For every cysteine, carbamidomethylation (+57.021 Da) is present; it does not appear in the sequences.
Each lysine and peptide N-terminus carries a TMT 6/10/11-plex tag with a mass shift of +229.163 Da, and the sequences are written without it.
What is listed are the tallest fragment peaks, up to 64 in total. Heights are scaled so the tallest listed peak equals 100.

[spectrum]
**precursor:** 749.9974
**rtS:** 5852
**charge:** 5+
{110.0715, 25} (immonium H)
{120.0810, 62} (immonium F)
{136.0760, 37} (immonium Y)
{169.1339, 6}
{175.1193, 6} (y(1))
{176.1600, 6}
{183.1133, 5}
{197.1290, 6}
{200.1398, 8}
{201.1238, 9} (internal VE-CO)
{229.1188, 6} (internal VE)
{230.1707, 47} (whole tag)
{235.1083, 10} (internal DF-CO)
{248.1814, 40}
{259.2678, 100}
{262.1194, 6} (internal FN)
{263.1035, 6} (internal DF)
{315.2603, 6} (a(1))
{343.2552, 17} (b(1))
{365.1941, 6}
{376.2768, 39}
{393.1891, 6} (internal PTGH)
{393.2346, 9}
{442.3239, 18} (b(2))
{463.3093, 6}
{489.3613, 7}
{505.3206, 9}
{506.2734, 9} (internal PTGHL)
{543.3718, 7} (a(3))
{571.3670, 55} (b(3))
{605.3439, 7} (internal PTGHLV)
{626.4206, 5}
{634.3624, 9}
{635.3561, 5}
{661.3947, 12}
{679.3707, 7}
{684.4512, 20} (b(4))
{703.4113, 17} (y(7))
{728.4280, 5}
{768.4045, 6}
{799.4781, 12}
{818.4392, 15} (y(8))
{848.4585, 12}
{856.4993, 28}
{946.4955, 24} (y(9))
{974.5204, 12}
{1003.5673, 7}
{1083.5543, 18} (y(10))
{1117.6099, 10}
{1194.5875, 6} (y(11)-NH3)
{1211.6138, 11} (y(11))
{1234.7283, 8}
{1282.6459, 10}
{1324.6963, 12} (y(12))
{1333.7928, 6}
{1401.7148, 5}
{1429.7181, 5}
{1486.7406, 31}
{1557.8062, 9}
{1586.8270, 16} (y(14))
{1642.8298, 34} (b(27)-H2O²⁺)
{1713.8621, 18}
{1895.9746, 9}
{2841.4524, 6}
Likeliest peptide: IVEINGFNIDFYPTGHLVYIQHQDTTGVIGR
Confidence: 0.90
Formula: C169[13C]4H262N43[15N]O49
Error: +1.0 ppm
Matched intensity: 51%
Cleavages seen: 12 of 30
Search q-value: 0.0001
Protein: D-3-phosphoglycerate dehydrogenase (serA, P35136)
Location: 436-466
Protein's organism: Bacillus subtilis

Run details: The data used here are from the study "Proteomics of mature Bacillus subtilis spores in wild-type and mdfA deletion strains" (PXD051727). Organism: Bacillus subtilis PY79. Recorded for this sample: strain: PY79; material: mature spores; extract: high pH reversed-phase peptide fraction; fraction: 5. The proteins were cleaved with trypsin. These spectra were measured on Orbitrap Fusion.